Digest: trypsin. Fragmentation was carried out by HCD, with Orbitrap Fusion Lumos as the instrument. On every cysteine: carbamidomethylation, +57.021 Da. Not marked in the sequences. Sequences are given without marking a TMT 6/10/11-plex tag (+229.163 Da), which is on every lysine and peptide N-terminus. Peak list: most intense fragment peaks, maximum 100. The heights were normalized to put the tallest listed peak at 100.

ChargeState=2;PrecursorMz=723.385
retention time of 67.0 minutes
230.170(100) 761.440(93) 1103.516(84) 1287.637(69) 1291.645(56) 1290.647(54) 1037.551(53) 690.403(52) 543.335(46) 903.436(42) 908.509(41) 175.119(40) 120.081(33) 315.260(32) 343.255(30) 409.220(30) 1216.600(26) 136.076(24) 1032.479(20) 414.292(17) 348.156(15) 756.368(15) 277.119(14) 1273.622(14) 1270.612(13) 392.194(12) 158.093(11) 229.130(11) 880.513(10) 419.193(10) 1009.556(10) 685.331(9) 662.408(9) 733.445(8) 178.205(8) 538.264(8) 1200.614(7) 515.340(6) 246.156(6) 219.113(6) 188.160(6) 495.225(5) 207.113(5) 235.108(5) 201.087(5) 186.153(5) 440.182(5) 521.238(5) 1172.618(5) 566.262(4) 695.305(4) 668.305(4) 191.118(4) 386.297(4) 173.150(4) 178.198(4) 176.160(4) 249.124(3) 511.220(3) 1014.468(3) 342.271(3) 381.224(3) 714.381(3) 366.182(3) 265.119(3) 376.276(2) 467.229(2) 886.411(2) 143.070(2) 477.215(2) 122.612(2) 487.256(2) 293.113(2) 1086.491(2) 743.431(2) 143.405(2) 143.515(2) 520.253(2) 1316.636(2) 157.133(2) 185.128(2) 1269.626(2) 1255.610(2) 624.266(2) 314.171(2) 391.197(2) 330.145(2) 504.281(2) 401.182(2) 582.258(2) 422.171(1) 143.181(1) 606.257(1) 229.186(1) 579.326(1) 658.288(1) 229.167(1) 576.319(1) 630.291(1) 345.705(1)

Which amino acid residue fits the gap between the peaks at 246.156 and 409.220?
Observed difference: 163.064. Matching residue: tyrosine (Y). Residue mass: 163.063.

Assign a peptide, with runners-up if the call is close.
* IAEFAFEYAR (prob. 0.99)

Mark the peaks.
| m/z | ion |
|---|---|
| 120.08 | imm F |
| 136.08 | imm Y |
| 158.09 | y(1)-NH3 |
| 175.12 | y(1) |
| 191.12 | internal FA-CO |
| 201.09 | internal AE |
| 207.11 | internal YA-CO |
| 219.11 | internal FA |
| 229.13 | y(2)-NH3 |
| 230.17 | cleaved tag |
| 235.11 | internal YA |
| 246.16 | y(2) |
| 249.12 | internal EF-CO |
| 265.12 | internal EY-CO |
| 277.12 | internal EF |
| 293.11 | internal EY |
| 315.26 | a(1) |
| 330.15 | internal AEF-H2O |
| 343.26 | b(1) |
| 348.16 | internal AEF |
| 366.18 | internal FAF |
| 386.30 | a(2) |
| 392.19 | y(3)-NH3 |
| 409.22 | y(3) |
| 414.29 | b(2) |
| 419.19 | internal AEFA |
| 422.17 | internal FEY-H2O |
| 440.18 | internal FEY |
| 495.23 | internal EFAF |
| 511.22 | internal AFEY |
| 515.34 | a(3) |
| 520.25 | y(4)-H2O |
| 521.24 | y(4)-NH3 |
| 538.26 | y(4) |
| 543.34 | b(3) |
| 662.41 | a(4) |
| 668.31 | y(5)-NH3 |
| 685.33 | y(5) |
| 690.40 | b(4) |
| 714.38 | parent-H2O 2+ |
| 733.45 | a(5) |
| 743.43 | b(5)-H2O |
| 756.37 | y(6) |
| 761.44 | b(5) |
| 880.51 | a(6) |
| 886.41 | y(7)-NH3 |
| 903.44 | y(7) |
| 908.51 | b(6) |
| 1009.56 | a(7) |
| 1014.47 | y(8)-H2O |
| 1032.48 | y(8) |
| 1037.55 | b(7) |
| 1086.49 | y(9)-NH3 |
| 1103.52 | y(9) |
| 1172.62 | a(8) |
| 1200.61 | b(8) |

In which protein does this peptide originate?
Isocitrate dehydrogenase [NAD] subunit alpha, mitochondrial (Idh3a, Q9D6R2), residues 179 to 188.

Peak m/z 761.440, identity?
That peak, m/z 761.440, is b(5): the first 5 residues (IAEFA), charge 1+.

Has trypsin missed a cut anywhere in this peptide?
No missed cleavages.